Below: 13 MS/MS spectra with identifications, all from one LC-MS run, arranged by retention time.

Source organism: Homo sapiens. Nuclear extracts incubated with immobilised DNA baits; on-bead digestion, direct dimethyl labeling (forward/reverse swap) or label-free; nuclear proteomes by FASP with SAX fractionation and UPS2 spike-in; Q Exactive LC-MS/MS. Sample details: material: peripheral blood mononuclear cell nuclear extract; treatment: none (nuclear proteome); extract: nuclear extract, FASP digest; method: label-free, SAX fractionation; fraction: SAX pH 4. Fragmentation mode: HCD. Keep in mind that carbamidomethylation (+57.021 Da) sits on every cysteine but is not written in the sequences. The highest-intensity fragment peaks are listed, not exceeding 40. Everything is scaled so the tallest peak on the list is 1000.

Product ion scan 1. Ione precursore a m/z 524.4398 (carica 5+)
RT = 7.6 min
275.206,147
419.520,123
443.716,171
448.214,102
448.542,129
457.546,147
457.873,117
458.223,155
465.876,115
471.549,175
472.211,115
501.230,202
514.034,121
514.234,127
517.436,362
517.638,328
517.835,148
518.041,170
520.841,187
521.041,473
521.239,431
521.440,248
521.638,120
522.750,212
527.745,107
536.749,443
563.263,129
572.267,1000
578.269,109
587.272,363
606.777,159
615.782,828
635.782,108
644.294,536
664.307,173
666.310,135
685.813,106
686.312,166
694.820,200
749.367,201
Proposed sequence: KREEKEDEENTSAADHSEEEKK
Confidence in the match: highly likely, 90%
Modified residues: none
Error: -4.3 ppm
Share of listed intensity explained: 72%
Bond coverage: 10 of 21
Protein's organism: Homo sapiens
Measured neutral mass: 2617.163 Da
Fragment annotation: 275.206: y2+ | 443.716: y7++ | 501.230: y8++ | 514.234: b8-NH3++ | 520.841: p-H2O^5 | 521.041: p-NH3^5 | 521.239: p-NH3^5 isotope | 521.440: p-NH3^5 2nd isotope | 521.638: p-NH3^5 3rd isotope | 522.750: b8++ | 527.745: y9-H2O++ | 536.749: y9++ | 563.263: y10-H2O++ | 572.267: y10++ | 587.272: b9++ | 606.777: y11-H2O++ | 615.782: y11++ | 635.782: b10-NH3++ | 644.294: b10++ | 666.310: y12++ | 685.813: b11-H2O++ | 686.312: b11-H2O++ isotope | 694.820: b11++ | 749.367: y6+

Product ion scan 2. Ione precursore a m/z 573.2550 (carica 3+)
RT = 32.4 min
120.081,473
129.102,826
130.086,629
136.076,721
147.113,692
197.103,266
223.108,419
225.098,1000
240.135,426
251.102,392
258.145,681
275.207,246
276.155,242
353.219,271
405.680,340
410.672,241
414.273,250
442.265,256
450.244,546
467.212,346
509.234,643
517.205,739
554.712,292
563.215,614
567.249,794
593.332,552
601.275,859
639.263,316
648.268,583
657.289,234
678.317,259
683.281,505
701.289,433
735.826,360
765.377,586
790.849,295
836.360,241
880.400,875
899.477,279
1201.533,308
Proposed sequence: HSYEPSHDGDLGFEK
Confidence in the match: almost certain, 99%
Modified residues: none
Error: +3.0 ppm
Share of listed intensity explained: 78%
Bond coverage: 10 of 14
Protein's organism: Homo sapiens
Measured neutral mass: 1716.743 Da
Fragment annotation: 120.081: imm. F | 129.102: y1-H2O+ | 130.086: y1-NH3+ | 136.076: imm. Y | 147.113: y1+ | 197.103: a2+ | 223.108: internal SY-CO | 225.098: b2+ | 251.102: internal SY | 258.145: y2-H2O+ | 276.155: y2+ | 410.672: b7-H2O++ | 509.234: y9++ | 517.205: b4+ | 563.215: b10++ | 567.249: p-H2O+++ | 593.332: y5+ | 601.275: y11++ | 639.263: b12-H2O++ | 648.268: b12++ | 657.289: y12-NH3++ | 683.281: b6-H2O+ | 701.289: b6+ | 765.377: y7+ | 790.849: y14++ | 880.400: y8+ | 1201.533: y11+

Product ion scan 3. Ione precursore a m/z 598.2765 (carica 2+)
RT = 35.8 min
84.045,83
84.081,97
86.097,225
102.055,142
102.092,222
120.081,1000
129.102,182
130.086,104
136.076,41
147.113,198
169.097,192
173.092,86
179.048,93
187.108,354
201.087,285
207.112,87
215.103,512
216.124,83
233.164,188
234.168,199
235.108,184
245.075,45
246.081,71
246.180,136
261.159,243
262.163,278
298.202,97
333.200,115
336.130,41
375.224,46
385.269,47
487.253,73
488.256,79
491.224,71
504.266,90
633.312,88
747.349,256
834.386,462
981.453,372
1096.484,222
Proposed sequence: VDFSNEEEVK
Confidence in the match: almost certain, 99%
Modified residues: none
Error: -1.7 ppm
Share of listed intensity explained: 63%
Bond coverage: 9 of 9
Protein's organism: Homo sapiens
Measured neutral mass: 1194.538 Da
Fragment annotation: 84.045: imm. E-H2O | 84.081: imm. K-NH3 | 102.055: imm. E | 120.081: imm. F | 129.102: y1-H2O+ | 130.086: y1-NH3+ | 147.113: y1+ | 187.108: a2+ | 207.112: internal FS-CO | 215.103: b2+ | 235.108: internal FS | 246.180: y2+ | 375.224: y3+ | 491.224: y8++ | 504.266: y4+ | 633.312: y5+ | 747.349: y6+ | 834.386: y7+ | 981.453: y8+ | 1096.484: y9+

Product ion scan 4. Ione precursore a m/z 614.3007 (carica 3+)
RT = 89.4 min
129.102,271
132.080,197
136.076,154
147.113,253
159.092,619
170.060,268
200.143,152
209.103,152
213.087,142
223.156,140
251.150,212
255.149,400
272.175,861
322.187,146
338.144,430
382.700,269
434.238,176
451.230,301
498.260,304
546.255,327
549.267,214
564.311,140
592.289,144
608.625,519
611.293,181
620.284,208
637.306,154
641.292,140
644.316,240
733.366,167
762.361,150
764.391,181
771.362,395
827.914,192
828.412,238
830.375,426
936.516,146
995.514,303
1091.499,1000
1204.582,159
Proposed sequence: WIEAHLPDDSKDTWK
Confidence in the match: almost certain, 99%
Modified residues: none
Error: +0.6 ppm
Share of listed intensity explained: 68%
Bond coverage: 8 of 14
Protein's organism: Homo sapiens
Measured neutral mass: 1839.880 Da
Fragment annotation: 129.102: y1-H2O+ | 147.113: y1+ | 159.092: imm. W | 209.103: internal AH | 213.087: internal PD | 223.156: internal HL-CO | 251.150: internal HL | 272.175: a2+ | 322.187: internal AHL | 338.144: internal EAH | 382.700: y6++ | 434.238: y3+ | 451.230: internal IEAH | 546.255: y9++ | 549.267: y4+ | 608.625: p-NH3+++ | 637.306: b5+ | 762.361: y13-H2O++ | 764.391: y6+ | 771.362: y13++ | 827.914: y14++ | 828.412: y14++ isotope | 1091.499: y9+ | 1204.582: y10+

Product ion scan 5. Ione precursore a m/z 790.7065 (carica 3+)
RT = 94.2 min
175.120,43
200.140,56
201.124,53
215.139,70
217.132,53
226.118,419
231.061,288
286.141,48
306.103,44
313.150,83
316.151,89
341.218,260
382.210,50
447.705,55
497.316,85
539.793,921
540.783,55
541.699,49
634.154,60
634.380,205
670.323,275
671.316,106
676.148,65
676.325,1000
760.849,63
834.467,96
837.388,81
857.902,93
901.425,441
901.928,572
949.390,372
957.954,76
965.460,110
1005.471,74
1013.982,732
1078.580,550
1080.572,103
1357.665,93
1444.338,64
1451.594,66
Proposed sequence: N(deam)DIPQSTEQYDPFAEHRPPK
Confidence in the match: almost certain, 99%
Modified residues: deamidation on N1
Error: +2.2 ppm
Share of listed intensity explained: 79%
Bond coverage: 11 of 19
Protein's organism: Homo sapiens
Measured neutral mass: 2369.098 Da
Fragment annotation: 226.118: internal PQ | 231.061: b2+ | 313.150: internal PQS | 316.151: a3+ | 341.218: y3+ | 382.210: y6++ | 497.316: y4+ | 539.793: y9++ | 634.380: y5+ | 670.323: y11-NH3++ | 676.325: y17+++ | 834.467: y7+ | 857.902: y14++ | 901.425: y15++ | 901.928: y15++ isotope | 965.460: y16++ | 1005.471: y17-NH3++ | 1013.982: y17++ | 1078.580: y9+

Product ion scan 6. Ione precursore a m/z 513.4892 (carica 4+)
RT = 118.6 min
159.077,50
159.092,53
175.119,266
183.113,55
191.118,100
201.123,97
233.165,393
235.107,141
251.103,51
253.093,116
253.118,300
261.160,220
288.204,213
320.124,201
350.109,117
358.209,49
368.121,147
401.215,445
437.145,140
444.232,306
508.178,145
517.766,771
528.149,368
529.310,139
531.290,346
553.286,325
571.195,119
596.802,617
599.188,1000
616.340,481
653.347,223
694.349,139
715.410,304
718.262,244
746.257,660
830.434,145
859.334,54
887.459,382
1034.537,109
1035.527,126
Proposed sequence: HDDCAFLSAFGDVSKPER
Confidence in the match: almost certain, 99%
Modified residues: only the fixed ones
Error: +3.0 ppm
Share of listed intensity explained: 83%
Bond coverage: 15 of 17
Protein's organism: Homo sapiens
Measured neutral mass: 2049.928 Da
Fragment annotation: 159.077: internal SA | 175.119: y1+ | 183.113: internal LS-H2O | 201.123: internal LS | 233.165: internal FL-CO | 253.093: b2+ | 261.160: internal FL | 320.124: internal FGD | 350.109: b3-H2O+ | 358.209: y6++ | 368.121: b3+ | 401.215: y3+ | 444.232: y8++ | 517.766: y9++ | 528.149: b4+ | 529.310: y4+ | 553.286: y10++ | 571.195: a5+ | 596.802: y11++ | 599.188: b5+ | 616.340: y5+ | 653.347: y12++ | 715.410: y6+ | 718.262: a6+ | 746.257: b6+ | 830.434: y7+ | 859.334: b7+ | 887.459: y8+ | 1034.537: y9+

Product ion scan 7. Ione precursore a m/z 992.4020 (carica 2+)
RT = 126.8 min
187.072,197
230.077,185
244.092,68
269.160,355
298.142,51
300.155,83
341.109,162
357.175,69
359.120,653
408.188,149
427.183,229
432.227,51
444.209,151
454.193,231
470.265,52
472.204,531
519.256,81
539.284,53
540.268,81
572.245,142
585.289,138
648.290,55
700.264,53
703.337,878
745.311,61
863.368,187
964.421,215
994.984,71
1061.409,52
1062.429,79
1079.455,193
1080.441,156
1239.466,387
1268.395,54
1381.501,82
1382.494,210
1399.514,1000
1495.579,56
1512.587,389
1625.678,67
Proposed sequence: DGGELLCCDTCPSSYHI
Confidence in the match: almost certain, 99%
Modified residues: only the fixed ones
Error: +4.3 ppm
Share of listed intensity explained: 83%
Bond coverage: 12 of 16
Protein's organism: Homo sapiens
Measured neutral mass: 1982.789 Da
Fragment annotation: 187.072: internal GE | 230.077: b3+ | 244.092: internal GGE | 269.160: y2+ | 300.155: internal GEL | 341.109: b4-H2O+ | 357.175: internal GGEL | 359.120: b4+ | 432.227: y3+ | 444.209: a5+ | 454.193: b5-H2O+ | 472.204: b5+ | 519.256: y4+ | 572.245: internal PSSYH | 585.289: b6+ | 700.264: y11++ | 703.337: y6+ | 745.311: b7+ | 863.368: y7+ | 964.421: y8+ | 1079.455: y9+ | 1239.466: y10+ | 1381.501: y11-H2O+ | 1399.514: y11+ | 1512.587: y12+ | 1625.678: y13+

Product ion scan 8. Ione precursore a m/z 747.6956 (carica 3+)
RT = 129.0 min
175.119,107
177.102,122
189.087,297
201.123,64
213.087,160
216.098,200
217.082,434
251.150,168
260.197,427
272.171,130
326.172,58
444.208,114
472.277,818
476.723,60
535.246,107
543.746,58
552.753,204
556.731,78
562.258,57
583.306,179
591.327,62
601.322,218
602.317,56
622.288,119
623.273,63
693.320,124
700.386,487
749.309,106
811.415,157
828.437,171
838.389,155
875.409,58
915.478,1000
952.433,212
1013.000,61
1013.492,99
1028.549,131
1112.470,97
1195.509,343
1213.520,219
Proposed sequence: SEIEEHLNCTISQVEPDIK
Confidence in the match: almost certain, 99%
Modified residues: only the fixed ones
Error: +0.8 ppm
Share of listed intensity explained: 81%
Bond coverage: 11 of 18
Protein's organism: Homo sapiens
Measured neutral mass: 2240.065 Da
Fragment annotation: 189.087: a2+ | 201.123: internal IS | 213.087: internal PD | 216.098: internal SQ | 217.082: b2+ | 251.150: internal HL | 260.197: y2+ | 326.172: internal VEP | 444.208: internal SQVE | 472.277: y4+ | 476.723: b8++ | 556.731: b9++ | 583.306: y5-H2O+ | 601.322: y5+ | 700.386: y6+ | 811.415: y7-NH3+ | 828.437: y7+ | 838.389: b7+ | 915.478: y8+ | 952.433: b8+ | 1013.000: y17++ | 1028.549: y9+ | 1112.470: b9+ | 1195.509: b10-H2O+ | 1213.520: b10+

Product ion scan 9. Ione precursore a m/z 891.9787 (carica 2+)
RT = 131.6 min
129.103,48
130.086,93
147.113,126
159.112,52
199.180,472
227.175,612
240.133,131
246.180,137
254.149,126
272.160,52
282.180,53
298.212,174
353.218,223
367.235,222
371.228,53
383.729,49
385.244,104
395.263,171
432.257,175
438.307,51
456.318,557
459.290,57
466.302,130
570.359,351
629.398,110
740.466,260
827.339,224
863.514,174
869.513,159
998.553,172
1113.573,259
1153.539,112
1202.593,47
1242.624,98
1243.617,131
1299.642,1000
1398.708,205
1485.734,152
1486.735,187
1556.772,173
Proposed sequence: ILASVGEDEEGINPLVK
Confidence in the match: almost certain, 99%
Modified residues: none
Error: +1.0 ppm
Share of listed intensity explained: 79%
Bond coverage: 13 of 16
Protein's organism: Homo sapiens
Measured neutral mass: 1781.943 Da
Fragment annotation: 129.103: y1-H2O+ | 130.086: y1-NH3+ | 147.113: y1+ | 199.180: a2+ | 227.175: b2+ | 246.180: y2+ | 254.149: internal LAS-H2O | 272.160: internal LAS | 298.212: b3+ | 367.235: b4-H2O+ | 371.228: internal LASV | 385.244: b4+ | 438.307: y4-H2O+ | 456.318: y4+ | 466.302: b5-H2O+ | 570.359: y5+ | 740.466: y7+ | 869.513: y8+ | 998.553: y9+ | 1113.573: y10+ | 1242.624: y11+ | 1243.617: y11+ isotope | 1299.642: y12+ | 1398.708: y13+ | 1485.734: y14+ | 1486.735: y14+ isotope | 1556.772: y15+

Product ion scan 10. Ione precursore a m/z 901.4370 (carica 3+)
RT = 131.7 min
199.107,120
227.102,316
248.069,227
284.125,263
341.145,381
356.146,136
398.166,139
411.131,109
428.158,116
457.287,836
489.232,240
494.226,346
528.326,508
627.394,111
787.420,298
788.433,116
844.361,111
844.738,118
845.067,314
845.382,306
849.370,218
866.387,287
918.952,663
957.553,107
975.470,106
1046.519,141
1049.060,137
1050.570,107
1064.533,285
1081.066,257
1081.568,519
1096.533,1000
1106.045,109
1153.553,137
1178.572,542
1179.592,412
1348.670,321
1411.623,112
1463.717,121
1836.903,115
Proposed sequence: LGPENPEEPYLDGINYNCVAPGKR
Confidence in the match: almost certain, 99%
Modified residues: only the fixed ones
Error: +3.2 ppm
Share of listed intensity explained: 69%
Bond coverage: 12 of 23
Protein's organism: Homo sapiens
Measured neutral mass: 2701.289 Da
Fragment annotation: 199.107: internal PE-CO | 227.102: internal PE | 284.125: internal GPE | 341.145: internal PEN | 356.146: internal PEE | 398.166: internal GPEN | 457.287: y4+ | 489.232: internal PYLD | 494.226: b5-NH3+ | 528.326: y5+ | 627.394: y6+ | 787.420: y7+ | 849.370: b8-NH3+ | 866.387: b8+ | 918.952: y16++ | 1064.533: y9+ | 1096.533: y19++ | 1153.553: y20++ | 1178.572: y10+ | 1348.670: y12+ | 1411.623: b13+ | 1463.717: y13+ | 1836.903: y16+

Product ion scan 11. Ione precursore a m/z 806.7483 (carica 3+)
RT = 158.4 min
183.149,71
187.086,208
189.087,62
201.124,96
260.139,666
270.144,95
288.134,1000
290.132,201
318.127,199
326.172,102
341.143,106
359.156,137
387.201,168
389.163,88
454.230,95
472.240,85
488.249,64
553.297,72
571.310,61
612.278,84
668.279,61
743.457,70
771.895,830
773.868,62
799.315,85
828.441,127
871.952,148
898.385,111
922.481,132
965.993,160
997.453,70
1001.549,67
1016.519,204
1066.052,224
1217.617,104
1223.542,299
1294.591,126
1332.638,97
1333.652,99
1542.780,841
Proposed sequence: TWVTSTSIPIDTDEERPVMLK
Confidence in the match: almost certain, 99%
Modified residues: none
Error: +3.4 ppm
Share of listed intensity explained: 72%
Bond coverage: 11 of 20
Protein's organism: Homo sapiens
Measured neutral mass: 2417.223 Da
Fragment annotation: 189.087: internal TS | 201.124: internal VT | 260.139: a2+ | 288.134: b2+ | 290.132: internal TST | 326.172: internal PID | 387.201: b3+ | 488.249: b4+ | 743.457: y6+ | 771.895: y13++ | 828.441: y14++ | 871.952: y15++ | 922.481: y16++ | 965.993: y17++ | 1001.549: y8+ | 1016.519: y18++ | 1066.052: y19++ | 1217.617: y10+ | 1332.638: y11+ | 1333.652: y11+ isotope | 1542.780: y13+
Likely co-fragmented peptide: WMAPEVVMCETMK, 2+, precursor 806.36. Ions: 318.127: b2+ | 389.163: b3+ | 799.315: y6+ | 898.385: y7+ | 997.453: y8+ | 1223.542: y10+ | 1294.591: y11+

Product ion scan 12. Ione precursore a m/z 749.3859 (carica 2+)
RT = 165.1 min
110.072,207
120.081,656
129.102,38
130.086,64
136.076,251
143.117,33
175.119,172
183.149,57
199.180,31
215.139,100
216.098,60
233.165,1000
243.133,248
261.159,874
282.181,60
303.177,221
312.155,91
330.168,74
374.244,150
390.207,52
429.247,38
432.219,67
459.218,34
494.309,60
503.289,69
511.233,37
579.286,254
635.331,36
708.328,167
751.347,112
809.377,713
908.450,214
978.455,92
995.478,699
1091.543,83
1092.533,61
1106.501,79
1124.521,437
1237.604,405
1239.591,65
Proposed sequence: LFLESVTEFEQR
Confidence in the match: almost certain, 99%
Modified residues: none
Error: +4.1 ppm
Share of listed intensity explained: 83%
Bond coverage: 10 of 11
Protein's organism: Homo sapiens
Measured neutral mass: 1496.757 Da
Fragment annotation: 120.081: imm. F | 175.119: y1+ | 215.139: internal LE-CO | 233.165: a2+ | 243.133: internal LE | 261.159: b2+ | 303.177: y2+ | 312.155: internal LES-H2O | 330.168: internal LES | 374.244: b3+ | 432.219: y3+ | 503.289: b4+ | 579.286: y4+ | 708.328: y5+ | 809.377: y6+ | 908.450: y7+ | 978.455: y8-NH3+ | 995.478: y8+ | 1106.501: y9-H2O+ | 1124.521: y9+ | 1237.604: y10+

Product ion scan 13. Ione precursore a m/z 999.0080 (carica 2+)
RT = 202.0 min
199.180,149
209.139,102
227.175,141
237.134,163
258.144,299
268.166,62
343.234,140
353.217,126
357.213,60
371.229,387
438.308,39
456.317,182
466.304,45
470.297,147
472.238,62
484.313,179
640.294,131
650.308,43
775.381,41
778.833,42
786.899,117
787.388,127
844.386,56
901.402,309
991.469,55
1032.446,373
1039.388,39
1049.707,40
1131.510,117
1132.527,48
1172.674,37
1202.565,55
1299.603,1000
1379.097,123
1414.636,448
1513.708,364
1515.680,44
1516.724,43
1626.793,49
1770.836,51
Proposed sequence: LLSGIVDPAVMGGFSNYEK
Confidence in the match: almost certain, 99%
Modified residues: none
Error: +1.9 ppm
Share of listed intensity explained: 79%
Bond coverage: 11 of 18
Protein's organism: Homo sapiens
Measured neutral mass: 1996.001 Da
Fragment annotation: 199.180: a2+ | 227.175: b2+ | 258.144: y2-H2O+ | 268.166: internal PAV | 343.234: a4+ | 353.217: b4-H2O+ | 357.213: internal SGIV | 371.229: b4+ | 456.317: a5+ | 466.304: b5-H2O+ | 484.313: b5+ | 640.294: y5+ | 650.308: y12++ | 844.386: y7+ | 901.402: y8+ | 1032.446: y9+ | 1131.510: y10+ | 1202.565: y11+ | 1299.603: y12+ | 1414.636: y13+ | 1513.708: y14+ | 1626.793: y15+ | 1770.836: y17+